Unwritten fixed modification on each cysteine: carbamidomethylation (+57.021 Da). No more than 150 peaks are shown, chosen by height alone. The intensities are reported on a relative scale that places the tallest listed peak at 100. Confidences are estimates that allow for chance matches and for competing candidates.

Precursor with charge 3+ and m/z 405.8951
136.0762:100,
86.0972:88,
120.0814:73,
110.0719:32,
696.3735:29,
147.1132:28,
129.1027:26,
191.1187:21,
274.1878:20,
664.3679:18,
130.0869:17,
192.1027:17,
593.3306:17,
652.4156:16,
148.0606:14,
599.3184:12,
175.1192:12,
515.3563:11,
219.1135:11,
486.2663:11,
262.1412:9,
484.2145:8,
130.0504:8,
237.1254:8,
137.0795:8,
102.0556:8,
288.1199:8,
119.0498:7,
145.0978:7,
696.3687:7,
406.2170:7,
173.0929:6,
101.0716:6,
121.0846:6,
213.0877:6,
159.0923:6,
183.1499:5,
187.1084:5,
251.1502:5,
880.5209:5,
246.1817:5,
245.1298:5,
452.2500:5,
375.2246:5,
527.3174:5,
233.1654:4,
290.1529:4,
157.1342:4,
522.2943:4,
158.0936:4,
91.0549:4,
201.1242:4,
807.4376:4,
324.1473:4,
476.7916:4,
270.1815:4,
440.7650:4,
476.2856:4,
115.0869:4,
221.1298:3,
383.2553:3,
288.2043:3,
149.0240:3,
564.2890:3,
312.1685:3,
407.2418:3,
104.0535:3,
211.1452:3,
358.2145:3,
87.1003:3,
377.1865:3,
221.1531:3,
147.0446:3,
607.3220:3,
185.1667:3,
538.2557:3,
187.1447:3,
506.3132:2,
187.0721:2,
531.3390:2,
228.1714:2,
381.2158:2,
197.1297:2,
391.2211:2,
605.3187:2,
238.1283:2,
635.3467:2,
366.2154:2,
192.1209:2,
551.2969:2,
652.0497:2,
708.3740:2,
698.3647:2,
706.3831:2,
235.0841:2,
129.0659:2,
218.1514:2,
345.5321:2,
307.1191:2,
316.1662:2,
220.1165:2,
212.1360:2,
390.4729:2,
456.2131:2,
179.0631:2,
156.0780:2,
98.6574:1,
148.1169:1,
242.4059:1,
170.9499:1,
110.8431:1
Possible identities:
#1 YTADLHGLVVK (prob. 0.99)
Mods: none; Calculated mass: 1214.6659 Da; Mass error: -2.0 ppm; Share of listed intensity explained: 42%; From protein: 50S ribosomal protein L7/L12-serine acetyltransferase (rimL, A0A7H8UI70); Residues: 21-31; Taxon: Enterobacter cloacae; Order not fixed by the main ion series: Y1-T2, G7-V9
Fragment assignments: 86.0972 = imm L/I, 87.1003 = imm L/I isotope, 110.0719 = imm H, 129.1027 = y1-H2O+, 130.0869 = y1-NH3+, 136.0762 = imm Y, 137.0795 = imm Y isotope, 147.1132 = y1+, 148.1169 = y1+ isotope, 228.1714 = y2-H2O+, 237.1254 = a2+, 238.1283 = a2+ isotope, 246.1817 = y2+, 270.1815 = internal-GLV, 288.1199 = internal-TAD, 383.2553 = y7++, 407.2418 = internal-HGLV, 440.7650 = y8++, 476.2856 = y9++, 476.7916 = y9++ isotope, 515.3563 = y5+, 652.4156 = y6+, 880.5209 = y8+

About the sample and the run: Organism(s): Enterobacter cloacae. Conditions of this sample: strain: ATCC 23355; material: cell lysate; extract: streptavidin enrichment of click-labelled proteins. Digest: trypsin. MS/MS acquired on Q Exactive Plus. Charge deconvolution was applied to those fragments whose charge was readable.